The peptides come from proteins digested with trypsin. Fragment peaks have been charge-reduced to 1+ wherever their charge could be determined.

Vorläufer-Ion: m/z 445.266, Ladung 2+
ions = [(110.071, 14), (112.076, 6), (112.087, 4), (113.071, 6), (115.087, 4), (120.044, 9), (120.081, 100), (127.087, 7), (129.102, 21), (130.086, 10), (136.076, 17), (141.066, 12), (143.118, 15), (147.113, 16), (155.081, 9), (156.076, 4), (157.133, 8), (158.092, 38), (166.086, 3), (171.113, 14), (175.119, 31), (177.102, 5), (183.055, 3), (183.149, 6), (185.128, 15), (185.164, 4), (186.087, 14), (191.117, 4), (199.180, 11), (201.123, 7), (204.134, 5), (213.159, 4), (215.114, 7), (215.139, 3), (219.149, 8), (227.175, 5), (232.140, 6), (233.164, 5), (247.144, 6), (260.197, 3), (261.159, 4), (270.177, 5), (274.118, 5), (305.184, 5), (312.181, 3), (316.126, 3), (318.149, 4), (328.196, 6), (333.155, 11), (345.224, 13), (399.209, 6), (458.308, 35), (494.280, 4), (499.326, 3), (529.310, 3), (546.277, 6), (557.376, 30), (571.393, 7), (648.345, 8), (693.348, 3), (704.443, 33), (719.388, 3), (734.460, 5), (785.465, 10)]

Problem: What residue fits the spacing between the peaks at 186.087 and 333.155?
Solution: The observed gap, 147.068, agrees with the residue mass of phenylalanine (F), 147.068.

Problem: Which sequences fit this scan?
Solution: {"NAFVLLGR": "99%"}

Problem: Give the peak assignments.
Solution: immonium R-NH3 = 112.09, immonium F = 120.08, internal LG-CO = 143.12, a2 = 158.09, internal LG = 171.11, y1 = 175.12, internal VL-CO = 185.16, b2 = 186.09, internal LL-CO = 199.18, internal VL = 213.16, y2-NH3 = 215.11, internal FV-CO = 219.15, internal LL = 227.18, y2 = 232.14, internal FV = 247.14, b3-NH3 = 316.13, y3-NH3 = 328.20, b3 = 333.16, y3 = 345.22, y4 = 458.31, y5 = 557.38, y6 = 704.44

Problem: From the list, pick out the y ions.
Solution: y1, y2, y3, y4, y5 and y6.

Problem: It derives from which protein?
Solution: DmX-like protein 2 isoform X1 (LOC118274276, A0A9R0EAA2, Spodoptera frugiperda), residues 1843 to 1850; the same sequence is also encoded elsewhere (other genes: 2).

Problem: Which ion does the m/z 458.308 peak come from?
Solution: m/z 458.308 is labelled y4, which refers to the last 4 residues (LLGR), charge 1+.